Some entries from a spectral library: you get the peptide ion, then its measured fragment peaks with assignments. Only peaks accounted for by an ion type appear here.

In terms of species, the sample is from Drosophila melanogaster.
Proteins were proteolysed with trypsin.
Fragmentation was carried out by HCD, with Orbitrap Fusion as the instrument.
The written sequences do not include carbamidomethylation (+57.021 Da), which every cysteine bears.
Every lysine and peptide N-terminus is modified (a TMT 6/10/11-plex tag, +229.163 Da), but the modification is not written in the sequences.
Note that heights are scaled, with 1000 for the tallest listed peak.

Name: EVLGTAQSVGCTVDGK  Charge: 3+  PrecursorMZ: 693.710
```text
133.0428  125 Imm-C(cam)
159.1125  111 internal SV-28
187.1073  80 internal SV
200.1026  113 internal AQ
218.0591  77 internal GC
230.1694  284 cleaved tag
359.2121  175 b(1)
376.2749  131 y(1)
430.2856  64 a(2)
433.2966  1000 y(2)
458.2806  345 b(2)
548.3236  973 y(3)
571.3647  357 b(3)
628.3863  344 b(4)
647.3920  400 y(4)
701.4385  119 a(5)
711.4230  320 b(5)-18
729.4335  679 b(5)
748.4390  251 y(5)
772.4757  71 a(6)
782.4600  129 b(6)-18
800.4707  545 b(6)
908.4701  83 y(6)
928.5296  254 b(7)
965.4913  352 y(7)
997.5505  312 b(8)-18
1015.5612  181 b(8)
```
Match probability: 99%

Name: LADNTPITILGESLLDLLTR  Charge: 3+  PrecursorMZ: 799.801
```text
175.1187  178 y(1)
187.1439  81 internal IT-28
215.1383  81 internal IT
230.1702  91 cleaved tag
259.1394  71 y(2)-17
294.1807  468 internal TPI-18
312.1914  71 internal TPI
343.2538  107 b(1)
389.2493  70 y(3)
502.3344  249 y(4)
529.3184  161 b(3)
617.3636  94 y(5)
643.3597  249 b(4)
716.4138  161 a(5)
726.3973  146 b(5)-18
730.4447  117 y(6)
744.4082  1000 b(5)
843.5298  95 y(7)
926.5538  75 a(7)
930.5620  178 y(8)
954.5452  193 b(7)
1037.5822  231 b(8)-18
1055.5925  134 b(8)
1059.6071  89 y(9)
1116.6239  554 y(10)
1229.7024  229 y(11)
```
Match probability: 99%

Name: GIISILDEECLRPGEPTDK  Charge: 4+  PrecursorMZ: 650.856
```text
201.1230  83 internal IS
217.0815  108 internal TD
230.1695  492 cleaved tag
245.0764  132 internal DE
345.2044  115 y(4)^2
372.2813  115 a(2)
376.2749  522 y(1)
400.2751  254 b(2)
491.3026  169 y(2)
513.3591  389 b(3)
564.8140  133 y(8)^2
572.3967  93 a(4)
582.3806  623 b(4)-18
592.3494  202 y(3)
600.3907  1000 b(4)
685.4803  199 a(5)
689.4011  213 y(4)
695.4663  91 b(5)-18
701.3707  295 y(10)^2
713.4769  365 b(5)
765.8911  259 y(11)^2
821.4091  131 y(12)-18^2
826.5602  104 b(6)
830.4153  222 y(12)^2
887.9241  301 y(13)^2
944.4687  83 y(14)^2
972.5176  151 y(7)
```
Match probability: 99%